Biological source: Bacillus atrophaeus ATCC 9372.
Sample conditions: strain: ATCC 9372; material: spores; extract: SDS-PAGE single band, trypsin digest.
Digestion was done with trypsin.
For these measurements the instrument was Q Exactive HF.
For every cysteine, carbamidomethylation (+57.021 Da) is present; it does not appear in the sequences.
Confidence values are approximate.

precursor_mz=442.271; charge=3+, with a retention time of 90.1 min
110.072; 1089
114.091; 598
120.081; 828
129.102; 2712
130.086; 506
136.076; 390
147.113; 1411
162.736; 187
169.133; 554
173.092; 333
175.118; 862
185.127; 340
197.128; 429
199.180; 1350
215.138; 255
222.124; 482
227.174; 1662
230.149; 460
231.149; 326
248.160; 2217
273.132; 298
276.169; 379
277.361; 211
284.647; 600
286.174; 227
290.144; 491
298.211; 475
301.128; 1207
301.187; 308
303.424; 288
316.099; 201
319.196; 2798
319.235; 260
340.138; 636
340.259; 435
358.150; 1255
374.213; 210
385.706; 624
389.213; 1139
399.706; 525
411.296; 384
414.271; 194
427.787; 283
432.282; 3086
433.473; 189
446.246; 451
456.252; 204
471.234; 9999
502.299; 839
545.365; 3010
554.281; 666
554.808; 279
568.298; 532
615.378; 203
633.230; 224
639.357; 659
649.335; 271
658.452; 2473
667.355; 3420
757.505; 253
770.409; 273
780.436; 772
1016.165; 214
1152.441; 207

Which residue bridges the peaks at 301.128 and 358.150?
Observed 57.022, residue mass 57.021, matched to glycine (G).

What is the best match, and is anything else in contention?
HYGIPVIIIATK (confidence 99%)

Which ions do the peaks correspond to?
  110.072 immonium H
  129.102 y1-H2O
  130.086 y1-NH3
  136.076 immonium Y
  147.113 y1
  169.133 int PV-CO
  173.092 int AT
  185.127 int IA
  197.128 int PV
  199.180 int II-CO
  227.174 int II
  230.149 y2-H2O
  248.160 y2
  273.132 a2
  284.647 b5²⁺
  286.174 int IAT
  298.211 int IIA
  301.128 b2
  301.187 y3-H2O
  319.196 y3
  340.138 b3-H2O
  340.259 int III
  358.150 b3
  411.296 int IIIA
  414.271 y4-H2O
  427.787 y8²⁺
  432.282 y4
  471.234 b4
  545.365 y5
  639.357 a6
  658.452 y6
  667.355 b6
  780.436 b7

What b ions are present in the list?
b2, b3, b4, b5, b6 and b7.

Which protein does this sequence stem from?
Probable GTP-binding protein EngB (engB, A0ABM5LZG4), residues 132 to 143.